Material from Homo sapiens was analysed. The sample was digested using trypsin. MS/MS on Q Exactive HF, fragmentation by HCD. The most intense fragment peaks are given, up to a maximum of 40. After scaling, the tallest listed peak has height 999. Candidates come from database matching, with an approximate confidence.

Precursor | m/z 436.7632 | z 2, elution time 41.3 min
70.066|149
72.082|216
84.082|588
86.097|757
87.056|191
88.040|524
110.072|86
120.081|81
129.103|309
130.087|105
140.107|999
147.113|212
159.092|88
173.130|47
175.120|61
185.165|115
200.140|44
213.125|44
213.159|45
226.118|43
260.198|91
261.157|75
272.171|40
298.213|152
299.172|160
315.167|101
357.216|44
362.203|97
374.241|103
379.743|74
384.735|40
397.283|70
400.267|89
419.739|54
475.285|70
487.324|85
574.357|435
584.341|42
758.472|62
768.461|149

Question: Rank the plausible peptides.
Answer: NK(prop)SLNLK [highly likely, 90%]

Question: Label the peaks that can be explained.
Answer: y1 = 147.113, y2 = 260.198, y3 = 374.241, y4 = 487.324, y5 = 574.357, y6 = 758.472, y6^2+ = 379.743, b2 = 299.172, y1-H2O = 129.103, y1-NH3 = 130.087, y3-NH3 = 357.216, a1 = 87.056, internal-SLN = 315.167, imm(K-NH3) = 84.082, imm(L/I) = 86.097

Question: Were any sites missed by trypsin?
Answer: No, none.

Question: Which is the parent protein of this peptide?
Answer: Spliceosome RNA helicase DDX39B (DDX39B, Q13838), residues 182 to 188.

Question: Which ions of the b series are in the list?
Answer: b2.

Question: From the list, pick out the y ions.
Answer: y1, y2, y3, y4, y5 and y6.